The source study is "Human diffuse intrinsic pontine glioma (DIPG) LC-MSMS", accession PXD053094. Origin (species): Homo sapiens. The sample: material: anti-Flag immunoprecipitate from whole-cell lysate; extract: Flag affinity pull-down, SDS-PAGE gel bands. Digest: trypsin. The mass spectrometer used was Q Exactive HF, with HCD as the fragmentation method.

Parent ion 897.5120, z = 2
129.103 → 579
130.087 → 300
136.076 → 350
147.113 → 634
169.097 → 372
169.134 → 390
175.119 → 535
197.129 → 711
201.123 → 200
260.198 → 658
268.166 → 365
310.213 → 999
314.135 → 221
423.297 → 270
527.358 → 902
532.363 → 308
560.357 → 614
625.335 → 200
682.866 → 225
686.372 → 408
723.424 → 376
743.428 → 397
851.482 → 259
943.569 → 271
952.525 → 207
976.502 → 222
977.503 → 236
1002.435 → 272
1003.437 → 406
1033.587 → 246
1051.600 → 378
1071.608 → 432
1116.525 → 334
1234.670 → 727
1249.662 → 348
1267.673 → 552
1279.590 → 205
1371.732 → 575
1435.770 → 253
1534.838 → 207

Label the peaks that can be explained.
y1+ = 147.113, y2+ = 260.198, y5+ = 527.358, y7+ = 743.428, y10+ = 1071.608, y11+ = 1234.670, y12+ = 1371.732, y12++ = 686.372, b2+ = 197.129, b3+ = 310.213, b4+ = 423.297, b5+ = 560.357, b6+ = 723.424, b7+ = 851.482, b8+ = 952.525, b9+ = 1051.600, b11+ = 1267.673, b12++ = 682.866, b13+ = 1435.770, b14+ = 1534.838, y1-H2O+ = 129.103, y1-NH3+ = 130.087, b9-H2O+ = 1033.587, b11-H2O+ = 1249.662, b11-H2O++ = 625.335, a2+ = 169.134, a5+ = 532.363, int. PA = 169.097, int. TV = 201.123, int. PAV = 268.166, int. SEP = 314.135, Y immonium = 136.076

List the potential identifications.
PVLLHYQTVSEPAVIK
Match confidence: 99%